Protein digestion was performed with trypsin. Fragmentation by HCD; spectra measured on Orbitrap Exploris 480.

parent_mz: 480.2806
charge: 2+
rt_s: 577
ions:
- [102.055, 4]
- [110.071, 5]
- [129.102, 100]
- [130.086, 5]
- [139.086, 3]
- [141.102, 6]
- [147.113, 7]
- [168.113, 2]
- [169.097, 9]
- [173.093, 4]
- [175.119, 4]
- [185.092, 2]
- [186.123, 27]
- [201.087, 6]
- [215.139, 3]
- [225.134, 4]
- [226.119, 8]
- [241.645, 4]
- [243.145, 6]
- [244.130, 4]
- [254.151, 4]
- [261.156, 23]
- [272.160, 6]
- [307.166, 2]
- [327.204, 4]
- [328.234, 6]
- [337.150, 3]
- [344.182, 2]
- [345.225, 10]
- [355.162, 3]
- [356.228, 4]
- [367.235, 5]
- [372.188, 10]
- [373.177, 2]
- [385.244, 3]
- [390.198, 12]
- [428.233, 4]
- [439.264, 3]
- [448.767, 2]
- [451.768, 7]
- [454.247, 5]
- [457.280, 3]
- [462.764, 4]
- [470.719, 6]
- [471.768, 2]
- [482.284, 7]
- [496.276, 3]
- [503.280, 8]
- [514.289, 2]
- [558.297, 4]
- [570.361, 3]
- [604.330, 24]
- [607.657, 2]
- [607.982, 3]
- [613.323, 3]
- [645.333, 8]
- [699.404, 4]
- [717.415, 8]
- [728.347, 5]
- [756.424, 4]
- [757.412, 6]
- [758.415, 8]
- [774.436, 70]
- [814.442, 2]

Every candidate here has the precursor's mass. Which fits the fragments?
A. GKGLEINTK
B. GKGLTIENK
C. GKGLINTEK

B, i.e. GKGLTIENK.

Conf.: secure
Ion assignments: imm(E) (102.055); y1-H2O (129.102); y1-NH3 (130.086); y1 (147.113); b2-H2O (168.113); b2-NH3 (169.097); b2 (186.123); int LT (215.139); b3-H2O (225.134); b3-NH3 (226.119); b3 (243.145); y2-NH3 (244.130); int GLT-H2O (254.151); y2 (261.156); int GLT (272.160); a4 (328.234); int TIE (344.182); b4 (356.228); y3-H2O (372.188); int GLTI (385.244); y3 (390.198); b5-H2O (439.264); y8^2 (451.768); b5 (457.280); precursor-NH3^2 (471.768); y4 (503.280); b6 (570.361); y5 (604.330); b7 (699.404); y6 (717.415); y7-H2O (756.424); y7-NH3 (757.412); y7 (774.436)
Probable second peptide in the scan: ETDMHGIR (2+, m/z 479.72): y1 (175.119); y3 (345.225); y4 (482.284); y5 (613.323); y6 (728.347)